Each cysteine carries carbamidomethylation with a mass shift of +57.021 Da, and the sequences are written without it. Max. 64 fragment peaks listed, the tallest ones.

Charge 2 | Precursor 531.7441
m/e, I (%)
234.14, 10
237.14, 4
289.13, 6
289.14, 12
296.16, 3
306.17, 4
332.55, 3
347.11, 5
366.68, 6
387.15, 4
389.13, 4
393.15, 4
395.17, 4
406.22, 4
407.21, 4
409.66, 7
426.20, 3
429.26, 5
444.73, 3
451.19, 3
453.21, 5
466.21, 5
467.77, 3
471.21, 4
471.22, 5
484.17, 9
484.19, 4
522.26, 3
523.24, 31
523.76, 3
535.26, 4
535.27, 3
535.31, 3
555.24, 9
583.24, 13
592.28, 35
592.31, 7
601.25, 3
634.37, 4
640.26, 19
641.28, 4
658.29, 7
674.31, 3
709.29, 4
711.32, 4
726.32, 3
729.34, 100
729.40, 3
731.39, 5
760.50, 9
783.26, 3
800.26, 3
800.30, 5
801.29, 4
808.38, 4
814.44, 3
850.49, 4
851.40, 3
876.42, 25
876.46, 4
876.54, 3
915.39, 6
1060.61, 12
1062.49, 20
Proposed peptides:
1) WFHGECVK (99%)
Elemental formula: C49H67N13O12S
Share of listed intensity explained: 47%
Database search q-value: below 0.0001
Residues whose order the peaks leave open: C6-K8
Fragment assignments: {"a2": 306.17, "y3": 406.22, "b3-H2O": 453.21, "b3": 471.21, "internal HGEC": 484.17, "parent-NH3(2+)": 523.24, "y4": 535.26, "y5": 592.28, "y6-H2O": 711.32, "y6": 729.34, "y7": 876.42, "parent": 1062.49}

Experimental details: Species: Arabidopsis thaliana. Sample conditions: material: seedlings; time: 10 days; extract: anti-GFP immunoprecipitation. Enzyme used for proteolysis: trypsin. Fragmentation was carried out by CID, with timsTOF Pro as the instrument.